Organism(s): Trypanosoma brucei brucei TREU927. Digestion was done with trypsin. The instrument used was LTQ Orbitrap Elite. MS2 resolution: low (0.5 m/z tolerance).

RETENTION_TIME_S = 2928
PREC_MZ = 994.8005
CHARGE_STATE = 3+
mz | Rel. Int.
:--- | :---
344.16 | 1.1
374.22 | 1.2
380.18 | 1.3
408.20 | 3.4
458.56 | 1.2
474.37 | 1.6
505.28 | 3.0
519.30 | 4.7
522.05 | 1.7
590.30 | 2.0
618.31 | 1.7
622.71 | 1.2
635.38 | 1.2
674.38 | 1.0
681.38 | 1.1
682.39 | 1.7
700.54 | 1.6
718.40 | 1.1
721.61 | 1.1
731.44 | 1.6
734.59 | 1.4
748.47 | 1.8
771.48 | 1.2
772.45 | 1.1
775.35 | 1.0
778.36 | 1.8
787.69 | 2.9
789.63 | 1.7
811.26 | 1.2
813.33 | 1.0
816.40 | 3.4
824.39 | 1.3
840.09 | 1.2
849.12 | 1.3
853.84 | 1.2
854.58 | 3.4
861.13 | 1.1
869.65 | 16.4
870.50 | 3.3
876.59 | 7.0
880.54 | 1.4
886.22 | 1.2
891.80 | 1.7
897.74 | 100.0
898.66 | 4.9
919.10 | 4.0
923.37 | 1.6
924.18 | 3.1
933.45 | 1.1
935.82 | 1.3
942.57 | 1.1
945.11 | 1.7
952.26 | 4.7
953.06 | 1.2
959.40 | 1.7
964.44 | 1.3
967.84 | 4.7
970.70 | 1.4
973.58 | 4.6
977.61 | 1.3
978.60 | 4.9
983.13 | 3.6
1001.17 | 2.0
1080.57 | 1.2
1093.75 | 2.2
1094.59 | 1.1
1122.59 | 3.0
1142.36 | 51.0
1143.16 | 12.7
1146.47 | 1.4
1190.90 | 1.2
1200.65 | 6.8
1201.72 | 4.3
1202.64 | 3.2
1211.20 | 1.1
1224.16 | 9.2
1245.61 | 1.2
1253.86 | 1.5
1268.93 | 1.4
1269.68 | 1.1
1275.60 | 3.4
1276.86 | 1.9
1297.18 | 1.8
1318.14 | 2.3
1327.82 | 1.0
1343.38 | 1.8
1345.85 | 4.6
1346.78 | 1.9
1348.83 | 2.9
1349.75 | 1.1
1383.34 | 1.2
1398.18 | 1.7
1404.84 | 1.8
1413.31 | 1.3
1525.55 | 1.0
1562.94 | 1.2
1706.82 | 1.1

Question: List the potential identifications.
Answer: EYPM(ox)YPGEYVPAEHNTLSSLRDELR
Certainty: 99%

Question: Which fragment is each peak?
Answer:
519.30  b4-H2O+
816.40  y21+++
854.58  b7+
869.65  y15++
897.74  b15++ or y23+++
919.10  y16++
1093.75  y19++
1142.36  y20++
1345.85  y23++

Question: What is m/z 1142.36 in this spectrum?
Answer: m/z 1142.36 is due to y20++, that is, the last 20 residues (PGEYVPAEHNTLSSLRDELR), charge 2+.